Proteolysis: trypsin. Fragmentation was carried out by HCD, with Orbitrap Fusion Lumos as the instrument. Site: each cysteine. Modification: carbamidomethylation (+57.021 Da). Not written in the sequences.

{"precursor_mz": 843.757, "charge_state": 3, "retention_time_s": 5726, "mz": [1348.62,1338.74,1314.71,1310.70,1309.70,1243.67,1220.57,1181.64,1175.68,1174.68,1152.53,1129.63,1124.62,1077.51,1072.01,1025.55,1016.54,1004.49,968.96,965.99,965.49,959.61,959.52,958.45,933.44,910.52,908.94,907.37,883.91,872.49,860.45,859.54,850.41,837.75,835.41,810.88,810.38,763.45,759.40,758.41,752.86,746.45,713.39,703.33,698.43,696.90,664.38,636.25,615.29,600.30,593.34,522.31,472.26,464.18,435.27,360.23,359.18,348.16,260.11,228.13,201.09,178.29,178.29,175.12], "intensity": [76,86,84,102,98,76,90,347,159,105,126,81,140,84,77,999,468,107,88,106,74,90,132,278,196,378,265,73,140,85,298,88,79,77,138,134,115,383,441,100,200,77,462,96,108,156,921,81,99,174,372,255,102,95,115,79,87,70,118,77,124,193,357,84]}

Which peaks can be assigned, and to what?
1025.55 [y9]; 664.38 [y6]; 713.39 [b6]; 763.45 [y7]; 910.52 [y8]; 593.34 [y5]; 1181.64 [y11]; 860.45 [b7]; 908.94 [y16++]; 522.31 [y4]; 752.86 [b13++]; 933.44 [b16++]; 600.30 [b5]; 1124.62 [y10]; 883.91 [b15++]; 835.41 [y15++]; 810.88 [b14++ iso1]; 435.27 [y3]; 810.38 [b14++]; 1004.49 [b18++]; 965.99 [y17++ iso1]; 1310.70 [y12 iso1]; 1309.70 [y12]; 703.33 [b12++]; 1220.57 [b10]; 968.96 [b17++]; 1077.51 [b9]; 175.12 [y1]; 837.75 [p-H2O+++]; 1348.62 [b11]; 965.49 [y17++]

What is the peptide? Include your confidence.
DKQDLIFGCE(+14.02)QGVDFVAASFIR 0.90

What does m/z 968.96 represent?
m/z 968.96 is identified as b17++, representing the first 17 residues (DKQDLIFGCEQGVDFVA), charge 2+.